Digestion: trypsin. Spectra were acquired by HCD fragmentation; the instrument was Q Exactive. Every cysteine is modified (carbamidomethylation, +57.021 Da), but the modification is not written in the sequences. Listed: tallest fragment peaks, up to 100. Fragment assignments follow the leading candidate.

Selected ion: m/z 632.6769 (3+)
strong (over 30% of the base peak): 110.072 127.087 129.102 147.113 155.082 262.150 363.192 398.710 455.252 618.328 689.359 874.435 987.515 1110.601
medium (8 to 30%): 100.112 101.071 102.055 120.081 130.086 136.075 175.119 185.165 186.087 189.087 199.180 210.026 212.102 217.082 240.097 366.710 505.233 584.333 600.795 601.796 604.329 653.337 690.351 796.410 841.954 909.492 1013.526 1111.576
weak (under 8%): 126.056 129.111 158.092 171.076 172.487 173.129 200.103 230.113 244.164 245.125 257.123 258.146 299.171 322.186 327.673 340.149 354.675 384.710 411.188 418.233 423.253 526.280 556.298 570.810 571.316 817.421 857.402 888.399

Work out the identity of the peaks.
101.071 immonium Q, 110.072 immonium H, 158.092 y1-NH3, 175.119 y1, 186.087 internal GQ, 200.103 internal QA, 245.125 y2-NH3, 257.123 internal GQA, 262.150 y2, 299.171 internal LGQ, 327.673 b5²⁺, 354.675 b6-NH3²⁺, 363.192 b6²⁺, 398.710 b7²⁺, 455.252 b8²⁺, 505.233 y4, 526.280 b4, 604.329 b11²⁺, 618.328 y5, 689.359 y6, 796.410 b7, 817.421 y7, 857.402 y8-NH3, 874.435 y8, 909.492 b8, 987.515 y9

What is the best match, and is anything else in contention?
- KLM[+15.9949]HQAALLGQALQDSR: 0.99

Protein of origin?
Thioredoxin reductase 1, cytoplasmic (TXNRD1, Q16881), residues 218 to 234.